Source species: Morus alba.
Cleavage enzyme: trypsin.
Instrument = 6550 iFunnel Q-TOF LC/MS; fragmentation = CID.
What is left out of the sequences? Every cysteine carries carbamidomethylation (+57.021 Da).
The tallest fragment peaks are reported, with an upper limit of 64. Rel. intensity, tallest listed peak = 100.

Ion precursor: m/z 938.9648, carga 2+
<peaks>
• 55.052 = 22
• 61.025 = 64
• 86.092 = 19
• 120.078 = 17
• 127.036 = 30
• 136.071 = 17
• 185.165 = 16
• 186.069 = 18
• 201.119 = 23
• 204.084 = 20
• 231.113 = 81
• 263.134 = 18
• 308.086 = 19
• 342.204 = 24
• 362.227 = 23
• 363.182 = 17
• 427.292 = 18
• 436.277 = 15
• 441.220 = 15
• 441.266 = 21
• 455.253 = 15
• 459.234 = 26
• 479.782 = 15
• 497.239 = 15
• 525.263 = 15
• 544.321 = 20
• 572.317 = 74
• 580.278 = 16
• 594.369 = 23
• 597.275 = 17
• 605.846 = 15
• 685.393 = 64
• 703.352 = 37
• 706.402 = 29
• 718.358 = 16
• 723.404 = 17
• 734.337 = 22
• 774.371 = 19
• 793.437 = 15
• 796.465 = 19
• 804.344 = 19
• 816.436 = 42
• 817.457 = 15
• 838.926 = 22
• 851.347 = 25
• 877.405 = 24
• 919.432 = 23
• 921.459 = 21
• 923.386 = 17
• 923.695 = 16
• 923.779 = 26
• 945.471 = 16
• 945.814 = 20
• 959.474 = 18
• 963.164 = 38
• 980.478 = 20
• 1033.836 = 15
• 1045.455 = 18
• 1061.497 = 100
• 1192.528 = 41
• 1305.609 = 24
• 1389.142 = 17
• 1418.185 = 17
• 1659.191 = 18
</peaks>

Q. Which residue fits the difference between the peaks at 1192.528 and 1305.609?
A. Gap 113.081: leucine or isoleucine (L/I), residue mass 113.084.

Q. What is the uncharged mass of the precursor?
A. 1875.915 Da, the result of (m/z minus 1.00728) times 2.

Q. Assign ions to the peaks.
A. y_3 = 363.182 | y_7 = 851.347 | y_9 = 1061.497 | y_10 = 1192.528 | y_11 = 1305.609 | y_13 2+ = 774.371 | b_2 = 231.113 | b_4 = 459.234 | b_5 = 572.317 | b_6 = 685.393 | b_7 = 816.436 | b_4-H2O = 441.220 | internal VEL = 342.204

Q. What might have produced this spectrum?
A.
1. MVVELIMPIACEQGMR, secure

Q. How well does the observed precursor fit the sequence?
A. Expected m/z 938.9612; deviation +3.8 ppm.

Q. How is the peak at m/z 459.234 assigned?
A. The ion b_4 accounts for m/z 459.234: the first 4 residues (MVVE), charge 1+.

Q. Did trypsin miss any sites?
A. None.

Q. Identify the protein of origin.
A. Elongation factor Tu (L484_001831, W9S434, Morus notabilis), residues 446 to 461.